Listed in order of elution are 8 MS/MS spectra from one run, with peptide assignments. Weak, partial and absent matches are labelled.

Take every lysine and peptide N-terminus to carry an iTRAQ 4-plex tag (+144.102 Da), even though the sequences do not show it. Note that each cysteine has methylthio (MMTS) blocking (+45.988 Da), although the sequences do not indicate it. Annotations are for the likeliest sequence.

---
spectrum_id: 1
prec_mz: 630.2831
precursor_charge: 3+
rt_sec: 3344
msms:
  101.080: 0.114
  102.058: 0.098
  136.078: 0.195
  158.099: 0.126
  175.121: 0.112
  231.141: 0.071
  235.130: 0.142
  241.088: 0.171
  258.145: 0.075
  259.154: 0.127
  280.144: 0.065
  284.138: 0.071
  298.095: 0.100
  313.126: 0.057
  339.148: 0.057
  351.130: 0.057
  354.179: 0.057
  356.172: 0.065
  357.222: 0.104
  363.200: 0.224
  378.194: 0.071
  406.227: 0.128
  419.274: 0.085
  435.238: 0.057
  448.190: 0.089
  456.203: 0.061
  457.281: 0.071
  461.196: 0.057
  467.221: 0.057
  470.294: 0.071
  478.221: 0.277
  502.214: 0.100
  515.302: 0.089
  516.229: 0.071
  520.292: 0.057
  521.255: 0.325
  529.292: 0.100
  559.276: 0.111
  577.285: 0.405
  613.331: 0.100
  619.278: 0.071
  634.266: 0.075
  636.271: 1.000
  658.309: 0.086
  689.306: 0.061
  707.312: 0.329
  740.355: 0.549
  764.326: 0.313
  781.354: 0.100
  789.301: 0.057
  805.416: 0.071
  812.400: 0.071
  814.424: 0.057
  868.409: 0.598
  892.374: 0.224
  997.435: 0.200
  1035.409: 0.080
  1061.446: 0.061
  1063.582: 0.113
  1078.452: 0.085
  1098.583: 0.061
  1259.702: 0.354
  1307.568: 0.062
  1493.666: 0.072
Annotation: 175.121 (y1 +R), 363.200 (y3 +ST), 478.221 (y4 +D), 577.285 (y5 +V), 740.355 (y6 +Y), 868.409 (y8 +GA), 259.154 (b1 +N), 406.227 (b2 +F), 521.255 (b3 +D), 636.271 (b4 +D), 707.312 (b5 +A), 764.326 (b6 +G), 1078.452 (b9 +QEG), 461.196 (y4-NH3), 559.276 (y5-H2O), 280.144 (y5-H2O²⁺), 689.306 (b5-H2O), 1061.446 (b9-NH3), 136.078 (imm(Y))
Interpretation: NFDDAGQEGAYVDSTR (confidence 0.99)
Formula: C76[13C]3H117N22[15N]O31; Protein match: Phosphoketolase (DN052_07850, A0A2W1K3I8)

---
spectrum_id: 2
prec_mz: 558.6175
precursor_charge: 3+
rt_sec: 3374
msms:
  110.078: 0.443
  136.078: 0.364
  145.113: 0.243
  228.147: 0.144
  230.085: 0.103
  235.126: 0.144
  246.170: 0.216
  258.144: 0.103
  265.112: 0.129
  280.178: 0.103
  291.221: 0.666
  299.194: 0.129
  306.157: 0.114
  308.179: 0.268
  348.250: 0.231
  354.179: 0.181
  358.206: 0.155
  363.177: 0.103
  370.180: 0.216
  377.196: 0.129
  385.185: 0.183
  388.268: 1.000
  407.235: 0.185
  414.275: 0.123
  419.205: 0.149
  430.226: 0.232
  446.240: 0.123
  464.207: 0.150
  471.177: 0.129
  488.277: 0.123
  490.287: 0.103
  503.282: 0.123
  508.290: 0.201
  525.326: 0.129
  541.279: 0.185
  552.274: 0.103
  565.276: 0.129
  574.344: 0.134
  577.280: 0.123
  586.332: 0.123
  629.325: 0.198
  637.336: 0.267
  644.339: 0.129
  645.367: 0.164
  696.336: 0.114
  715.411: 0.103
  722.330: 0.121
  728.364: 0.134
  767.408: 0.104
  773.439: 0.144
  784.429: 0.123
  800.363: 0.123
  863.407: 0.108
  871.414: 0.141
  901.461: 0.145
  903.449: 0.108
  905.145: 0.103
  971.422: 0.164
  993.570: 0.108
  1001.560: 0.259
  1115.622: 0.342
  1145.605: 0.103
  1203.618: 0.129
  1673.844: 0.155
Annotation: 388.268 (y2 +PK), 525.326 (y3 +H), 308.179 (b1 +Y), 407.235 (b2 +V), 508.290 (b3 +T), 637.336 (b4 +E), 490.287 (b3-H2O), 280.178 (a1), 1673.844 (precursor), 136.078 (imm(Y))
Interpretation: YVTEYAYDHPK (confidence 0.99)
Formula: C73[13C]6H112N16[15N]2O22; Protein match: GTP cyclohydrolase FolE2 (folE2, A0A2W1K056)

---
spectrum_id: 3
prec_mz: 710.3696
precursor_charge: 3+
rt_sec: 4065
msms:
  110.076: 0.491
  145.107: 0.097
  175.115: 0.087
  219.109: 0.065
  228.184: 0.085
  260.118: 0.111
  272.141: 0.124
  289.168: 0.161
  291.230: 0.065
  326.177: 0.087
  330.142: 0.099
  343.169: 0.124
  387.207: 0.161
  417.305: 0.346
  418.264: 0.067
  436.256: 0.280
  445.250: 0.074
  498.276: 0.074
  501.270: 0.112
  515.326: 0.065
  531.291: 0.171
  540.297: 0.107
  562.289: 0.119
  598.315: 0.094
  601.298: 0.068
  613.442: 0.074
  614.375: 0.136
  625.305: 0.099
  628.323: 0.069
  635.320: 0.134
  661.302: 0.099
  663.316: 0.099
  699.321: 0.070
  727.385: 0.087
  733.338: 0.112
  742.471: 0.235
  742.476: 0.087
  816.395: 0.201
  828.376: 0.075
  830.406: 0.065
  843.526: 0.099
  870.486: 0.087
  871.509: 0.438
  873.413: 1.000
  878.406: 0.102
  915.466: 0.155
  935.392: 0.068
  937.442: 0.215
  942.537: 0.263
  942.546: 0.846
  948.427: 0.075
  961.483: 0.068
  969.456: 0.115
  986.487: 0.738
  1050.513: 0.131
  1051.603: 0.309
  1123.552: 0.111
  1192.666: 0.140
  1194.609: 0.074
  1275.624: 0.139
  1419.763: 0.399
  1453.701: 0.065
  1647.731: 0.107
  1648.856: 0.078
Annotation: 531.291 (y4), 1050.513 (y9), 417.305 (b1 +K), 742.471 (b4 +PVE), 871.509 (b5 +E), 436.256 (b5²⁺), 942.546 (b6 +A), 540.297 (b7²⁺ +H), 272.141 (y2-NH3), 816.395 (y7-CH4SO), 145.107 (whole tag)
Interpretation: KPVEEAHLGM(+15.99)AMLENR (confidence 0.45); or KPVEEAHLGMAM(+15.99)LENR (confidence 0.45)
Protein match: Phosphate-binding protein PstS (pstS, A0A2W1JZK2)

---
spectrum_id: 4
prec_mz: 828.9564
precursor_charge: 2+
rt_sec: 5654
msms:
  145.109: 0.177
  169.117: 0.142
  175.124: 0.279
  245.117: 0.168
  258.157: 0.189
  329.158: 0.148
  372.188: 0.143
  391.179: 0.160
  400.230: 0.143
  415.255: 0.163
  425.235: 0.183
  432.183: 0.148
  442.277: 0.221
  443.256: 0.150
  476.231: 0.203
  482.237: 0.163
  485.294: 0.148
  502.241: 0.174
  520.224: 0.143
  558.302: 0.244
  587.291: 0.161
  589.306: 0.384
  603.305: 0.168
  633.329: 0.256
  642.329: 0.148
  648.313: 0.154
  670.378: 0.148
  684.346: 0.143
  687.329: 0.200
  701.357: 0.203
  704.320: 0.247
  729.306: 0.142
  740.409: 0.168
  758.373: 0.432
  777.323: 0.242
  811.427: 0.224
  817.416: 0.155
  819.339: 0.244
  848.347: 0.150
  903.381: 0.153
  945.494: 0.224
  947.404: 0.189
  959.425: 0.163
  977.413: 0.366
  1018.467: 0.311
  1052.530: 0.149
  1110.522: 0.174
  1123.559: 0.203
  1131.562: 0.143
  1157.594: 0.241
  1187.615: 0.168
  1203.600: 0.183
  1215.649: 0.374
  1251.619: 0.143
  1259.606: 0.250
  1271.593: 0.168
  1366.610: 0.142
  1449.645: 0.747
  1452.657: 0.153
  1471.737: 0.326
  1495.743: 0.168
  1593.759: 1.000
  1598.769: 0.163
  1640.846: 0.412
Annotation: 442.277 (y4), 670.378 (y6 +VE), 476.231 (b3 +AME), 589.306 (b4 +I), 1215.649 (b9), 145.109 (whole tag)
Interpretation: AMEIIREVEPVAR (confidence 0.90)
Formula: C69[13C]3H125N20[15N]O21S; Protein match: Anthranilate synthase component 1 (trpE, A0A2W1KCS2)

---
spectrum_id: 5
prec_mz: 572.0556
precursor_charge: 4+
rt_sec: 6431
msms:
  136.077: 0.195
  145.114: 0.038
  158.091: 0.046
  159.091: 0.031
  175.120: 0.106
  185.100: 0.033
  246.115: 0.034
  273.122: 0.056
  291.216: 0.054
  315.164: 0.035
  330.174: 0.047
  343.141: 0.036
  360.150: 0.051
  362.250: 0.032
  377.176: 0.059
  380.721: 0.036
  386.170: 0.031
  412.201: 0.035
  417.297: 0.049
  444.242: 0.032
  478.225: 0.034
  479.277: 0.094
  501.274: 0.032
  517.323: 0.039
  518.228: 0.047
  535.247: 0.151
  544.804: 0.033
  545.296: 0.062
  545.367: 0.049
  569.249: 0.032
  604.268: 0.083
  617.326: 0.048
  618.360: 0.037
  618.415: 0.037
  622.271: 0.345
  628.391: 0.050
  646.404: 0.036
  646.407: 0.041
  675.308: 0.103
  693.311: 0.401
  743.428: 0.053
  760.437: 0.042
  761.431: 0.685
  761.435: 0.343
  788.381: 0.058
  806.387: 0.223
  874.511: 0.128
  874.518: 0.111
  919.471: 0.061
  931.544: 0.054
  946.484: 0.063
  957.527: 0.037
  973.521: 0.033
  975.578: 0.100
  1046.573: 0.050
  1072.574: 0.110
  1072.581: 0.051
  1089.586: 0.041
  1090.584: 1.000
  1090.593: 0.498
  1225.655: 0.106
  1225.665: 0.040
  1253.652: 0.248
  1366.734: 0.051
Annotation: 175.120 (y1 +R), 377.176 (y3 +SD), 478.225 (y4 +T), 535.247 (y5 +G), 622.271 (y6 +S), 693.311 (y7 +A), 806.387 (y8 +I), 919.471 (y9 +I), 417.297 (b1 +K), 545.367 (b2 +Q), 646.407 (b3 +T), 761.435 (b4 +D), 874.518 (b5 +I), 975.578 (b6 +T), 1090.593 (b7 +D), 1253.652 (b8 +Y), 1366.734 (b9 +L), 158.091 (y1-NH3), 273.122 (y2-NH3), 360.150 (y3-NH3), 518.228 (y5-NH3), 604.268 (y6-H2O), 675.308 (y7-H2O), 788.381 (y8-H2O), 628.391 (b3-H2O), 743.428 (b4-H2O), 479.277 (b6-H2O²⁺), 1072.581 (b7-H2O), 618.415 (a3), 1225.655 (a8), 136.077 (imm(Y))
Interpretation: KQTDITDYLIIASGTSDR (confidence 0.99)
Formula: C93[13C]6H165N25[15N]2O34; Protein match: Ribosomal silencing factor RsfS (rsfS, A0A2W1K2G7)

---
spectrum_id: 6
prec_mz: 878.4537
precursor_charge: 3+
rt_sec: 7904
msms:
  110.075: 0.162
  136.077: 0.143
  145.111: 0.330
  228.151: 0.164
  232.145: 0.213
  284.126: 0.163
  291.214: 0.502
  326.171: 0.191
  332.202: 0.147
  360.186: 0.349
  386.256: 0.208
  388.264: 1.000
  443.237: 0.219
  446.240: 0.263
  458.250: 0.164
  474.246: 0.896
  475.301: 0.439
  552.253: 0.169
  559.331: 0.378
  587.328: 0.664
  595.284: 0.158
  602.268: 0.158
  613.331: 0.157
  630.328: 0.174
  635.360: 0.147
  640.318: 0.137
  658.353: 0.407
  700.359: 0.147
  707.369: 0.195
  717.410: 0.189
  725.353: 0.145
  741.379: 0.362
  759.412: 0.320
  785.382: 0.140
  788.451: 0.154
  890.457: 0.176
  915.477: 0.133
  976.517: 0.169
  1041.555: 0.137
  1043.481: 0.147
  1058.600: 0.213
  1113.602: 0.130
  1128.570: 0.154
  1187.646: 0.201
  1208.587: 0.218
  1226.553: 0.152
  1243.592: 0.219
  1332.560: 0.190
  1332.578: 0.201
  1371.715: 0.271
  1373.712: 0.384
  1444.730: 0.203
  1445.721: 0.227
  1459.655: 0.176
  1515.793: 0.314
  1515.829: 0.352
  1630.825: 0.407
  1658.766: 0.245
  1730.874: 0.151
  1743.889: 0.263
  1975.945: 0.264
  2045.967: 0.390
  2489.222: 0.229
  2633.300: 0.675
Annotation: 291.214 (y1 +K), 388.264 (y2 +P), 475.301 (y3 +S), 788.451 (y6 +AEI), 1058.600 (y8 +NR), 1187.646 (y9 +E), 1373.712 (y10 +W), 1515.793 (y12 +AA), 1630.825 (y13 +D), 1743.889 (y14 +I), 232.145 (b1 +S), 474.246 (b3 +QN), 587.328 (b4 +L), 658.353 (b5 +A), 759.412 (b6 +T), 890.457 (b7 +M), 2045.967 (b17), 1128.570 (y19-H2O²⁺), 1243.592 (b11-NH3), 332.202 (a2), 446.240 (a3), 559.331 (a4)
Interpretation: SQNLATMIDAAWENRAEISPK (confidence 0.99)
Formula: C108[13C]6H185N31[15N]2O36S; Protein match: 2,3,4,5-tetrahydropyridine-2,6-dicarboxylate N-succinyltransferase (dapD, A0A2W1K3Z8)

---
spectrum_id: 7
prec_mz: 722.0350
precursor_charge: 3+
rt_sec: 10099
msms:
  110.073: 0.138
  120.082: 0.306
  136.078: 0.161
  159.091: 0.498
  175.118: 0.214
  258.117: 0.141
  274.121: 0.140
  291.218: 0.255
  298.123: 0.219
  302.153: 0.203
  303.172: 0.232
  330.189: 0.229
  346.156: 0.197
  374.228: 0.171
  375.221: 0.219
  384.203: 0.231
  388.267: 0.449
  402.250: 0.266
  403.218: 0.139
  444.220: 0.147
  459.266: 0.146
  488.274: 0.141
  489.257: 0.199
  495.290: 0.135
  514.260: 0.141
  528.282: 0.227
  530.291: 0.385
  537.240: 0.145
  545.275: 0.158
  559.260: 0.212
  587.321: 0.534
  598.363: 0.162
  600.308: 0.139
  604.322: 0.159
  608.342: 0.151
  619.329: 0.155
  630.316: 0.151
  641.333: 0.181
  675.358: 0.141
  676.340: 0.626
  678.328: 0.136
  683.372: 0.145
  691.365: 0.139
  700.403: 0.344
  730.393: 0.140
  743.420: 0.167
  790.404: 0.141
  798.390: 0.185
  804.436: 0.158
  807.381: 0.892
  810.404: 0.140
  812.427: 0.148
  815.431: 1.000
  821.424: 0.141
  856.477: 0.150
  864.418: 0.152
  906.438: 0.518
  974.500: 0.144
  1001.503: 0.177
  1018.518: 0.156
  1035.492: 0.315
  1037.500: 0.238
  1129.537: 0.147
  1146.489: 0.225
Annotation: 175.118 (y1 +R), 488.274 (y4 +LAE), 619.329 (y5 +M), 676.340 (y6 +G), 807.381 (y7 +M), 906.438 (y8 +V), 1035.492 (y9 +E), 303.172 (b2 +GT), 402.250 (b3 +V), 530.291 (b4 +Q), 587.321 (b5 +G), 700.403 (b6 +L), 815.431 (b7 +D), 1001.503 (b8 +W), 683.372 (b6-NH3), 798.390 (b7-NH3), 302.153 (int. GML), 159.091 (imm(W))
Interpretation: GTVQGLDWQEVMGMLAER (confidence 0.90)
Formula: C90[13C]3H150N25[15N]O29S2; Protein match: Riboflavin biosynthesis protein RibD (ribD, A0A2W1KU00)

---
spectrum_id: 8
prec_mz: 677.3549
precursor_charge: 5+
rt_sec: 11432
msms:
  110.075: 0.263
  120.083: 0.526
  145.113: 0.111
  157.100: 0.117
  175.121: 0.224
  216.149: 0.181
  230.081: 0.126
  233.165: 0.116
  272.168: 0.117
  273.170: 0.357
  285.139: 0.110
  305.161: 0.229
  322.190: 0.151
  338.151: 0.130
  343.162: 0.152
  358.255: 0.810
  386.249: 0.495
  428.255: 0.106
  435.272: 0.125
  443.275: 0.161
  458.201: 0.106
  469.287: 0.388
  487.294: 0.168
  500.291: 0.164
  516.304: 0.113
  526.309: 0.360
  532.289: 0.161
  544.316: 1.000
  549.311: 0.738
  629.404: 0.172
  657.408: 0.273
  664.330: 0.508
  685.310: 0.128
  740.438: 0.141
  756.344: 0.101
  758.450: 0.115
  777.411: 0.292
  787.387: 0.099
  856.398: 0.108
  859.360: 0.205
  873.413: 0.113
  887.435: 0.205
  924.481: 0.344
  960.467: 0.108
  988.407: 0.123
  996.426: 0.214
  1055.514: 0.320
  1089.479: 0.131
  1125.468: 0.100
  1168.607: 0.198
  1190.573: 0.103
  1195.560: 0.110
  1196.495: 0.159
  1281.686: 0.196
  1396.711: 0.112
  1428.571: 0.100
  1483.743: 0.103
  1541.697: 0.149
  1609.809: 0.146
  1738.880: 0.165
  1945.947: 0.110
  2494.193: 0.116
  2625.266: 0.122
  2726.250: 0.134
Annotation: 175.121 (y1 +R), 322.190 (y2 +F), 435.272 (y3 +I), 549.311 (y4 +N), 664.330 (y5 +D), 777.411 (y6 +I), 924.481 (y7 +F), 1055.514 (y8 +M), 1168.607 (y9 +L), 1281.686 (y10 +I), 1396.711 (y11 +D), 1609.809 (y13 +GR), 1738.880 (y14 +E), 2494.193 (y20), 2625.266 (y21 +M), 2726.250 (y22 +T), 216.149 (b1 +A), 273.170 (b2 +G), 386.249 (b3 +L), 487.294 (b4 +T), 544.316 (b5 +G), 657.408 (b6 +L), 758.450 (b7 +T), 887.435 (b15²⁺), 305.161 (y2-NH3), 532.289 (y4-NH3), 469.287 (b4-H2O), 526.309 (b5-H2O), 740.438 (b7-H2O), 358.255 (a3), 629.404 (a6), 120.083 (imm(F))
Interpretation: AGLTGLTMAEHFRDEGRDILMFIDNIFR (confidence 0.90)
Formula: C147[13C]3H236N41[15N]O43S2; Protein match: ATP synthase subunit beta (atpD, A0A2W1K1F3)

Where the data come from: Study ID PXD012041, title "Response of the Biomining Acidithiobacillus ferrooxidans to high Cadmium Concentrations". Sample: Acidithiobacillus ferrooxidans ATCC 53993. Sample conditions: strain: ATCC 53993; material: cells; itraq mix: control (114), adapted to 100 mM CdSO4 (115), 60 min shock in 75 mM CdSO4 (116). The peptides come from proteins digested with trypsin. Run on TripleTOF 5600.